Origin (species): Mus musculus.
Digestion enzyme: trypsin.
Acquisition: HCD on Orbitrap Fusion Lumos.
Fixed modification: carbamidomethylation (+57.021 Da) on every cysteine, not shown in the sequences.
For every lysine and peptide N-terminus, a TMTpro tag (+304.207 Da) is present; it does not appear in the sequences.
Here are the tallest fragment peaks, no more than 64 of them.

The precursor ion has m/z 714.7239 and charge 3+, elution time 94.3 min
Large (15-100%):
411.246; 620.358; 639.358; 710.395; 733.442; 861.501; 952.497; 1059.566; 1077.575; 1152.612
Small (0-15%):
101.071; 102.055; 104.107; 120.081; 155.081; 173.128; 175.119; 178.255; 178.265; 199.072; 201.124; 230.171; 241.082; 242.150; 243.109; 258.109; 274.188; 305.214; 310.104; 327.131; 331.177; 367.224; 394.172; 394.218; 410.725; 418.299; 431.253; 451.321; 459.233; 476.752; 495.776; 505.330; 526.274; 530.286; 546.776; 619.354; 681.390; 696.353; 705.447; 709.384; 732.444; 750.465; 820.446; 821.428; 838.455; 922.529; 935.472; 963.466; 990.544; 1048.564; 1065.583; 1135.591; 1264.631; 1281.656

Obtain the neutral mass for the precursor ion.
(m/z − 1.00728) × 3 = 2141.150 Da.

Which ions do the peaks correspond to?
620.358 is b3, 733.442 is b4, 952.497 is y8, 411.246 is y3, 710.395 is y6, 861.501 is b5, 1059.566 is b7-H2O, 639.358 is y5, 1152.612 is y10, 1077.575 is b7, 838.455 is y7, 990.544 is b6, 526.274 is y4, 418.299 is b1, 1065.583 is y9, 175.119 is y1, 1281.656 is y11, 935.472 is y8-NH3, 821.428 is y7-NH3, 101.071 is immonium Q, 258.109 is internal-QE, 505.330 is b2, 274.188 is y2, 243.109 is internal-NQ, 1135.591 is y10-NH3, 102.055 is immonium E, 173.128 is internal-SI-CO, 705.447 is a4, 1264.631 is y11-NH3, 820.446 is y7-H2O, 305.214 is cleaved tag, 242.150 is internal-LQ, 394.218 is y3-NH3, 476.752 is y8++, 1048.564 is y9-NH3, 410.725 is y7-H2O++, 201.124 is internal-SI, 696.353 is y12-H2O++

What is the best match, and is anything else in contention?
LSDLQESINQALDHVR
Match confidence: 99%

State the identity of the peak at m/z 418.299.
The signal at m/z 418.299 corresponds to b1, namely the first residue (L), charge 1+.

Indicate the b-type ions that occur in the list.
b1, b2, b3, b4, b5, b6 and b7.

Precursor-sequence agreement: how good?
m/z calculated: 714.7207. Resulting error: +4.5 ppm.